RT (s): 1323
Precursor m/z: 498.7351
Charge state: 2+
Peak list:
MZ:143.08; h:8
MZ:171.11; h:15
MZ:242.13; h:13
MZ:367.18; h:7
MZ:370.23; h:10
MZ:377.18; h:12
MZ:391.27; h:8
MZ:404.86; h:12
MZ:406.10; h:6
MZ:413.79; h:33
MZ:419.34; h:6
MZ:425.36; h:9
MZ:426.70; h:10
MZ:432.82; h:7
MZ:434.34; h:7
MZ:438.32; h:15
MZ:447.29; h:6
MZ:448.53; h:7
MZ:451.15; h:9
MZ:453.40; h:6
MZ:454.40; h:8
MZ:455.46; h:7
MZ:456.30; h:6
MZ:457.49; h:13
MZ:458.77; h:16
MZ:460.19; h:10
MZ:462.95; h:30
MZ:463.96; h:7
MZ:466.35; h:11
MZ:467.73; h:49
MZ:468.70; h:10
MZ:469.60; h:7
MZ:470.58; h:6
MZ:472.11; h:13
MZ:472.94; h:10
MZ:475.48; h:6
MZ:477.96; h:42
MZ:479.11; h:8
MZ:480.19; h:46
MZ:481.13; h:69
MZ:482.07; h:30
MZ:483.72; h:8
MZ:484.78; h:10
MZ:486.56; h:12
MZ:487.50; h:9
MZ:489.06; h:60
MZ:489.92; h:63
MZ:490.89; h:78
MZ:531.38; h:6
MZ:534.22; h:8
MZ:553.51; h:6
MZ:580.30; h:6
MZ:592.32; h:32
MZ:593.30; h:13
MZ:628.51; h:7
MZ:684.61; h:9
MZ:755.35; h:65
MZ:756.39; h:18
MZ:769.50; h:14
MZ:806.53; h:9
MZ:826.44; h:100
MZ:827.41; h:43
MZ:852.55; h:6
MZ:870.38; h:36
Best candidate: GIAYENDSK
Assignment confidence: 98%
PTMs: none
Molecular formula: C42H65N11O17
Monoisotopic mass: 995.4560 Da
Precursor error: -0.3 ppm
Bond coverage: 4 of 8
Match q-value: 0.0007
Measured neutral mass: 995.456 Da
Residues whose order the peaks leave open: G1-I2, N6-K9
Explained peaks: 592.32 (y5), 755.35 (y6), 826.44 (y7), 413.79 (y7^2), 171.11 (b2), 242.13 (b3), 534.22 (b5), 404.86 (y7-H2O^2), 143.08 (a2), 489.92 (precursor-H2O^2), 593.30 (y5+i), 756.39 (y6+i), 827.41 (y7+i)

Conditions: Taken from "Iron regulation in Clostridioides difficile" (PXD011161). The sample was taken from Clostridioides difficile 050-P50-2011. Sample details: material: cells (cytoplasmic proteome); genotype: wild type; treatment: high iron; dose: 15 µM iron; time: exponential growth phase; medium: Clostridium difficile minimal medium (CDMM). Proteins were cut into peptides with trypsin. The fragmentation method was CID, and the measurements were made on LTQ Orbitrap Elite. Fragment masses are of low resolution, good to about 0.5 m/z.